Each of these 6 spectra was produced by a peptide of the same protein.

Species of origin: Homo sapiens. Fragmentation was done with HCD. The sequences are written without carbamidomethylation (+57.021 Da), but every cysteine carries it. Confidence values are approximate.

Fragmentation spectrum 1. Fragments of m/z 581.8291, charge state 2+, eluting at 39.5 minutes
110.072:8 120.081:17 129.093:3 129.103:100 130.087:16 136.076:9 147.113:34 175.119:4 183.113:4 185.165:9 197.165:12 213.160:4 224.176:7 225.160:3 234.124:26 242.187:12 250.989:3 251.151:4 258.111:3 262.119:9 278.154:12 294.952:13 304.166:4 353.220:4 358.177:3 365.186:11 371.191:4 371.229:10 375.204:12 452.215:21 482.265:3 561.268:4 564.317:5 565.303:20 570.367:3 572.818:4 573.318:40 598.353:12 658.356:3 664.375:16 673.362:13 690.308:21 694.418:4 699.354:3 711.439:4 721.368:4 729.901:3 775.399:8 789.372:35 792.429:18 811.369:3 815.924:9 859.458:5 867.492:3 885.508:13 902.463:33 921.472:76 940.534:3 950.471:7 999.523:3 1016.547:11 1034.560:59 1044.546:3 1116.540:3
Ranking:
#1 KLEQVLSSMK: 0.99
Ion assignments:
y1-H2O+ 129.103
y1-NH3+ 130.087
y1+ 147.113
int. VL-CO 185.165
int. VL 213.160
b2-H2O+ 224.176
b2-NH3+ 225.160
b2+ 242.187
int. EQ 258.111
y2+ 278.154
b3-H2O+ 353.220
y3+ 365.186
int. LEQ 371.191
b3+ 371.229
y4+ 452.215
b4-NH3+ 482.265
y5+ 565.303
precursor-NH3++ 573.318
b5+ 598.353
y6+ 664.375
b6-NH3+ 694.418
b6+ 711.439
y7-NH3+ 775.399
y7+ 792.429
b8-H2O+ 867.492
b8+ 885.508
y8+ 921.472
b9-NH3+ 999.523
b9+ 1016.547
y9+ 1034.560

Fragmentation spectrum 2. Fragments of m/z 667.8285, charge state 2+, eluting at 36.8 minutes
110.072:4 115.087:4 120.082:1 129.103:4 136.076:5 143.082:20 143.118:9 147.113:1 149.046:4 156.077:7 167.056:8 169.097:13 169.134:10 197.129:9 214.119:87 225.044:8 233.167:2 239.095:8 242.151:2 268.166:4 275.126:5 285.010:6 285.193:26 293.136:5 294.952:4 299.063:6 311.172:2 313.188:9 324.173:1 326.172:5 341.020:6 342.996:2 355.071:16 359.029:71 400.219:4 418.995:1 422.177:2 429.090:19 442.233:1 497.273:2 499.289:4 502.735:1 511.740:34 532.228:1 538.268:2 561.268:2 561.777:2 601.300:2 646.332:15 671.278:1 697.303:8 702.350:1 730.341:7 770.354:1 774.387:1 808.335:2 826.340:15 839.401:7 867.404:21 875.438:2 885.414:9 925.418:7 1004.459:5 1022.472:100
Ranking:
#1 AAAVPVEFQEHH: 0.99
Ion assignments:
H immonium 110.072
a2+ 115.087
F immonium 120.082
b2+ 143.082
y1+ 156.077
int. VP-CO 169.134
int. VP 197.129
b3+ 214.119
int. AAV 242.151
int. AVP 268.166
y2-H2O+ 275.126
a4+ 285.193
y2+ 293.136
b4+ 313.188
int. PVE 326.172
y3+ 422.177
y8-H2O++ 502.735
y8++ 511.740
y4-H2O+ 532.228
y9++ 561.268
int. PVEFQ 601.300
y5+ 697.303
int. PVEFQE 730.341
y6-H2O+ 808.335
y6+ 826.340
y7+ 925.418
y8-H2O+ 1004.459
y8+ 1022.472

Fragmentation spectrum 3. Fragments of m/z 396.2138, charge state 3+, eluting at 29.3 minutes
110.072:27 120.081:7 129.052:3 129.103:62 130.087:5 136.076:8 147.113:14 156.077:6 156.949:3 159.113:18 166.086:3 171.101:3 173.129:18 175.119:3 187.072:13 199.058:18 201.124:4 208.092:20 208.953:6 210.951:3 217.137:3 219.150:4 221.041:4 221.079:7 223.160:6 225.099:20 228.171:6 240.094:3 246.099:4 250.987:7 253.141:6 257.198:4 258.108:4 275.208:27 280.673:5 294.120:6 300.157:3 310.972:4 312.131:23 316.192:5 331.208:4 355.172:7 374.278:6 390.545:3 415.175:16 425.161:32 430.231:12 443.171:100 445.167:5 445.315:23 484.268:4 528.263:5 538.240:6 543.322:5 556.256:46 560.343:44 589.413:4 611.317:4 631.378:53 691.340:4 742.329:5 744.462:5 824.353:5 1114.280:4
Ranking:
#1 HSSMIADAVKK: 0.99
Ion assignments:
H immonium 110.072
y1-H2O+ 129.103
y1-NH3+ 130.087
y1+ 147.113
int. AD 187.072
y4++ 223.160
b2+ 225.099
int. VK 228.171
y2-H2O+ 257.198
int. ADA 258.108
y2+ 275.208
y5++ 280.673
b3-H2O+ 294.120
int. IAD 300.157
b3+ 312.131
y6++ 316.192
y3+ 374.278
a4+ 415.175
b4-H2O+ 425.161
b4+ 443.171
y4+ 445.315
a5+ 528.263
b5-H2O+ 538.240
b5+ 556.256
y5+ 560.343
y6+ 631.378
y7+ 744.462

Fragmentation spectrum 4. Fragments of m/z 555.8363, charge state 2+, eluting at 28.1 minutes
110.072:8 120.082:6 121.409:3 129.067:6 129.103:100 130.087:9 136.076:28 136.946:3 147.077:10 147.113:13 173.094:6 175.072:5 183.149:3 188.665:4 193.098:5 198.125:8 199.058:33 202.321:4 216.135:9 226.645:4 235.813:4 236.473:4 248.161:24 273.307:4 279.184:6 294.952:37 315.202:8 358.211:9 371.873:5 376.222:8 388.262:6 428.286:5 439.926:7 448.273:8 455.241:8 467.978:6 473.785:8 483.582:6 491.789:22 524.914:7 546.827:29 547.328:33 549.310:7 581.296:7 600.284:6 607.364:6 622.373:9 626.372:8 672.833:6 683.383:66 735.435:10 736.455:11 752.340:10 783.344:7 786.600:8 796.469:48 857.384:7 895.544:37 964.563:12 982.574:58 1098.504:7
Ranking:
#1 KSVIGHLQTK: 0.99
Ion assignments:
H immonium 110.072
y1-H2O+ 129.103
y1-NH3+ 130.087
y1+ 147.113
b2-H2O+ 198.125
b2+ 216.135
y2+ 248.161
b3+ 315.202
y3-H2O+ 358.211
y3+ 376.222
b4+ 428.286
y8++ 448.273
b9-H2O++ 473.785
y9++ 491.789
precursor-H2O++ 546.827
precursor-NH3++ 547.328
b6+ 622.373
y5+ 626.372
y6+ 683.383
y7+ 796.469
y8+ 895.544
b9+ 964.563
y9+ 982.574

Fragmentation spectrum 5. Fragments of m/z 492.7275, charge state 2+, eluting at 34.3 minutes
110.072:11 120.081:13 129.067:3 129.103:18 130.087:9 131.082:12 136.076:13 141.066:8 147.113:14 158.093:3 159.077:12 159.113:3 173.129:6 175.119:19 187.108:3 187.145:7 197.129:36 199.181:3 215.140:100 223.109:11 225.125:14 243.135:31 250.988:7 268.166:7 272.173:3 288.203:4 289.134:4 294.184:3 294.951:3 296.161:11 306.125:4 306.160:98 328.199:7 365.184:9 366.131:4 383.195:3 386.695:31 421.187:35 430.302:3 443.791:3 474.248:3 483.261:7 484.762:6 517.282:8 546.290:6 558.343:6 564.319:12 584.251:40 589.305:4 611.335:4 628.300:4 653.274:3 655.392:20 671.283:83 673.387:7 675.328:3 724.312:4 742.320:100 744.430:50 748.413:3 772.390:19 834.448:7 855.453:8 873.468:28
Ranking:
#1 ELASYDMR: 0.99
Ion assignments:
int. AS-CO 131.082
Y immonium 136.076
int. AS-H2O 141.066
y1-NH3+ 158.093
int. AS 159.077
y1+ 175.119
a2+ 215.140
b2-H2O+ 225.125
b2+ 243.135
y2-NH3+ 289.134
b3-H2O+ 296.161
y2+ 306.160
int. SYD 366.131
b4-H2O+ 383.195
y3+ 421.187
y4+ 584.251
y5-H2O+ 653.274
y5+ 671.283
y6-H2O+ 724.312
y6+ 742.320

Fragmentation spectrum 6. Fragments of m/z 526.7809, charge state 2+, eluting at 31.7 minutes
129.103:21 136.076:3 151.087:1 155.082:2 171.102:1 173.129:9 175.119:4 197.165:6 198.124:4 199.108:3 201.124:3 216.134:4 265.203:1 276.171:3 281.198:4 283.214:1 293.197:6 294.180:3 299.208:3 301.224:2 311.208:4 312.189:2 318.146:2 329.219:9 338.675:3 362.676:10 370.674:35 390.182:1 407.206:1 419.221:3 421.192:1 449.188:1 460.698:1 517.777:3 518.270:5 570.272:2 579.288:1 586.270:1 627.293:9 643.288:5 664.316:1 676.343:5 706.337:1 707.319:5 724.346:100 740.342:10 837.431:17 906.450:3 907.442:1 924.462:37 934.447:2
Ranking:
#1 KSLPGYMTR: 0.99
Ion assignments:
Y immonium 136.076
int. PG 155.082
int. SL-CO 173.129
y1+ 175.119
b2-H2O+ 198.124
b2-NH3+ 199.108
int. SL 201.124
b2+ 216.134
y2+ 276.171
a3+ 301.224
b3-H2O+ 311.208
b3-NH3+ 312.189
int. PGY 318.146
b3+ 329.219
y6++ 362.676
y3-NH3+ 390.182
y3+ 407.206
y7++ 419.221
int. PGYM 449.188
precursor-H2O++ 517.777
precursor-NH3++ 518.270
y4+ 570.272
y5+ 627.293
y6-H2O+ 706.337
y6-NH3+ 707.319
y6+ 724.346
y7+ 837.431
y8-H2O+ 906.450
y8-NH3+ 907.442
y8+ 924.462

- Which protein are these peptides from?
  Isocitrate dehydrogenase [NAD] subunit beta, mitochondrial (IDH3B, O43837).

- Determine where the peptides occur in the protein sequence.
  AAAVPVEFQEHH (73-84), KLEQVLSSMK (96-105), ELASYDMR (124-131), KSLPGYMTR (146-154), HSSMIADAVKK (341-351), KSVIGHLQTK (374-383).

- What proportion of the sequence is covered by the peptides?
  Coverage = 60/385 residues = 16%.